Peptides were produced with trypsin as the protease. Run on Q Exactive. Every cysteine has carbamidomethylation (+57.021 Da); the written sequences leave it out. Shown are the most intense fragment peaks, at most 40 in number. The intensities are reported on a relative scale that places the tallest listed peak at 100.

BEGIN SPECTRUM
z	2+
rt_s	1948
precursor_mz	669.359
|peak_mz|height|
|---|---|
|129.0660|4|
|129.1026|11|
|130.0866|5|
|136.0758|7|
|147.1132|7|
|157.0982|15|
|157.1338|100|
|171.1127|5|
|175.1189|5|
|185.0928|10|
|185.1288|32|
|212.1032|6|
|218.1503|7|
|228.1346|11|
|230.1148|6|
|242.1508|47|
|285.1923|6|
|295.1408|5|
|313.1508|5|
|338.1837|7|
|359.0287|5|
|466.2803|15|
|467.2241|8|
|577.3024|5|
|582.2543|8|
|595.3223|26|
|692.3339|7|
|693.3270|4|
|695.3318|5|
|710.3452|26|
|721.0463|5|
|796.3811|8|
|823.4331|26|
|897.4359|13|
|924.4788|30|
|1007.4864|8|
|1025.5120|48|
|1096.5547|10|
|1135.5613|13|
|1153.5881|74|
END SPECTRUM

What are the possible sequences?
AIGATTLDEYRK
Probability correct: 99%

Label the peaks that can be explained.
147.1132 is y1, 466.2803 is y3, 595.3223 is y4, 710.3452 is y5, 823.4331 is y6, 924.4788 is y7, 1096.5547 is y9, 1153.5881 is y10, 577.3024 is y10^2, 185.1288 is b2, 242.1508 is b3, 129.1026 is y1-18, 130.0866 is y1-17, 692.3339 is y5-18, 693.3270 is y5-17, 157.1338 is a2, 129.0660 is GA internal, 171.1127 is IG internal, 212.1032 is GAT-18 internal, 230.1148 is GAT internal, 136.0758 is imm. Y